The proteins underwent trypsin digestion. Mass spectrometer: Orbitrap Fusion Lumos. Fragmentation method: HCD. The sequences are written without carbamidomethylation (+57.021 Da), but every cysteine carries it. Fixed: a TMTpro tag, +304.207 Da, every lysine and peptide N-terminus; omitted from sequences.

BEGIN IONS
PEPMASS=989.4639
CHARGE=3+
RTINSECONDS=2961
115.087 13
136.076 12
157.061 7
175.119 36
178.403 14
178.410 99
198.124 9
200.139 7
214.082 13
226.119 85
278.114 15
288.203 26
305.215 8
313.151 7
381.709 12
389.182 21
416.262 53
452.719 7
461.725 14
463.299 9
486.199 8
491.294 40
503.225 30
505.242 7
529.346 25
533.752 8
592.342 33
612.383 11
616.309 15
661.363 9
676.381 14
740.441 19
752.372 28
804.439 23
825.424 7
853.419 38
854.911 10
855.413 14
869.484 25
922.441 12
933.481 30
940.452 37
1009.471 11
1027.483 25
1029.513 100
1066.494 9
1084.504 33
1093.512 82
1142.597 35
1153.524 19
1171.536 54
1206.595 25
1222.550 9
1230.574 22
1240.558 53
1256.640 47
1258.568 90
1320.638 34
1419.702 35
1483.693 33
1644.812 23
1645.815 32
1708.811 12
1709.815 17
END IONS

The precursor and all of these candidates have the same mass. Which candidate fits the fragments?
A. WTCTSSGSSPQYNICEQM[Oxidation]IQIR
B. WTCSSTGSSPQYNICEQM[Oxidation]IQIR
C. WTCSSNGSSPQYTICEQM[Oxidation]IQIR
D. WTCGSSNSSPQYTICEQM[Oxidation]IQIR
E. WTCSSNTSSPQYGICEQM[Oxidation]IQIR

The answer is A. Matched b and y ions per candidate: 22 for A, 20 for B, 12 for C, 12 for D and 12 for E.

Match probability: 99%
Annotated peaks: 136.076 immonium Y | 175.119 y1 | 198.124 int. PQ-CO | 226.119 int. PQ | 278.114 int. YN | 288.203 y2 | 305.215 whole tag | 313.151 int. SPQ | 389.182 int. PQY | 416.262 y3 | 463.299 a1 | 491.294 b1 | 503.225 int. PQYN | 529.346 y4 | 592.342 b2 | 612.383 y5-CH4SO | 616.309 int. PQYNI | 676.381 y5 | 740.441 y6-CH4SO | 752.372 b3 | 804.439 y6 | 825.424 a4 | 853.419 b4 | 854.911 y13^2 | 855.413 y13^2 isotope | 869.484 y7-CH4SO | 922.441 b5-H2O | 933.481 y7 | 940.452 b5 | 1009.471 b6-H2O | 1027.483 b6 | 1029.513 y8-CH4SO | 1066.494 b7-H2O | 1084.504 b7 | 1093.512 y8 | 1142.597 y9-CH4SO | 1153.524 b8-H2O | 1171.536 b8 | 1206.595 y9 | 1230.574 a9 | 1240.558 b9-H2O | 1256.640 y10-CH4SO | 1258.568 b9 | 1320.638 y10 | 1419.702 y11-CH4SO | 1483.693 b11 | 1644.812 y13-CH4SO | 1645.815 y13-CH4SO isotope | 1708.811 y13 | 1709.815 y13 isotope